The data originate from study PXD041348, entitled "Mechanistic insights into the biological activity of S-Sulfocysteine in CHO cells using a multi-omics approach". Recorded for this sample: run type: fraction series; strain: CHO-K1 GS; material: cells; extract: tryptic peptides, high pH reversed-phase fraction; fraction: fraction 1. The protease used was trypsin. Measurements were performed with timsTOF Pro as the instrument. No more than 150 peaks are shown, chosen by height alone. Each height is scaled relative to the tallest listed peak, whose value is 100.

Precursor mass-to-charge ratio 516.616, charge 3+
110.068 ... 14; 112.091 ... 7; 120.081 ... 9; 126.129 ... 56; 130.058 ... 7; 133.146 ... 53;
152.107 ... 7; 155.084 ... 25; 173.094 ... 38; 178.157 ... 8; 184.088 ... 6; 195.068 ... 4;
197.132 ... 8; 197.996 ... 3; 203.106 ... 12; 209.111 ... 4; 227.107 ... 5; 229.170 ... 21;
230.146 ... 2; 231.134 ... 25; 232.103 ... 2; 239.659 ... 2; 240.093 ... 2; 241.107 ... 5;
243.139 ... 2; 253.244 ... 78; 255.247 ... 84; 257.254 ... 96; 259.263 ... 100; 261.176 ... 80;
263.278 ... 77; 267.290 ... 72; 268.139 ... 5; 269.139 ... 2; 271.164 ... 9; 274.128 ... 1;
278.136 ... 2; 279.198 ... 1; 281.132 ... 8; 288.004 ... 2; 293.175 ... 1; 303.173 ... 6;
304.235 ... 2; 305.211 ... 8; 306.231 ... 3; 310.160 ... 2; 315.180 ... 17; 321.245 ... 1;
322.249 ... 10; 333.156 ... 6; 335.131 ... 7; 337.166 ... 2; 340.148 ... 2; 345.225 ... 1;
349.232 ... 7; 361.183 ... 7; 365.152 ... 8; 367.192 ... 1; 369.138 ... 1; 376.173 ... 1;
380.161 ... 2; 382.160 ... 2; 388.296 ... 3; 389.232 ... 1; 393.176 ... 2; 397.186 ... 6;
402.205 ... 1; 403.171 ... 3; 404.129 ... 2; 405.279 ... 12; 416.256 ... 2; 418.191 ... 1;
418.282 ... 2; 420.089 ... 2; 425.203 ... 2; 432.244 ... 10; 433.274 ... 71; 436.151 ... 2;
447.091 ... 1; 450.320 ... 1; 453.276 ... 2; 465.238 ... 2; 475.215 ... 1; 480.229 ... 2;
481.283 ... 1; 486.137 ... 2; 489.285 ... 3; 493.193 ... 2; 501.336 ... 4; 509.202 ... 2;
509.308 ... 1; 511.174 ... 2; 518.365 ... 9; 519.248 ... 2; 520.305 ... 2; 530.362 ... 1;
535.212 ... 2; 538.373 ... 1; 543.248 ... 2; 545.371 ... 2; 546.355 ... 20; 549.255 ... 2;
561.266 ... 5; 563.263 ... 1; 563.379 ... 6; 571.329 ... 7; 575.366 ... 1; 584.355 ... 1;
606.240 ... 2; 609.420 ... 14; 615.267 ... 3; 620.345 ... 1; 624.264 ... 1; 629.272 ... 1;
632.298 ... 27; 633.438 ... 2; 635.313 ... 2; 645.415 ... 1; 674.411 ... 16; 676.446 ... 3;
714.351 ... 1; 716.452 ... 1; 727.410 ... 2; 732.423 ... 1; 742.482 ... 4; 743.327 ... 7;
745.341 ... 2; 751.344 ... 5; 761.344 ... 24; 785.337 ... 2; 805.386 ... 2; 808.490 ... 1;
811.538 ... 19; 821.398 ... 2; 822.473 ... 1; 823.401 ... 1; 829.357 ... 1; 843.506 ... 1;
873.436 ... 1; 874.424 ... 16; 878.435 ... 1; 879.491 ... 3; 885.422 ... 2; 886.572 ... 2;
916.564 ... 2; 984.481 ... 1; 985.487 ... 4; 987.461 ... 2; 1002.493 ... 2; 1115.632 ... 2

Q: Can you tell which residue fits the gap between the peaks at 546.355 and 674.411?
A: The observed gap, 128.056, agrees with the residue mass of glutamine (Q), 128.059.

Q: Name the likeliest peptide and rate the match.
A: [TMTpro]-QLQLEAEEQR
ID confidence: 99%

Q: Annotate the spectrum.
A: 303.173 y2 +QR, 561.266 y4 +EE, 281.132 y4^2, 632.298 y5 +A, 761.344 y6 +E, 874.424 y7 +L, 1002.493 y8 +Q, 433.274 b1 +[TMTpro]-Q, 546.355 b2 +L, 674.411 b3 +Q, 543.248 y4-18, 615.267 y5-17, 743.327 y6-18, 984.481 y8-18, 405.279 a1, 518.365 a2, 305.211 tag ion, 126.129 reporter, 133.146 reporter

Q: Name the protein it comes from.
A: Leucine rich repeat containing 47 (A0A8C2M7L6), residues 473 to 482 (not unique: other genes encoding it, 2).

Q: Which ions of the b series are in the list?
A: b1, b2 and b3.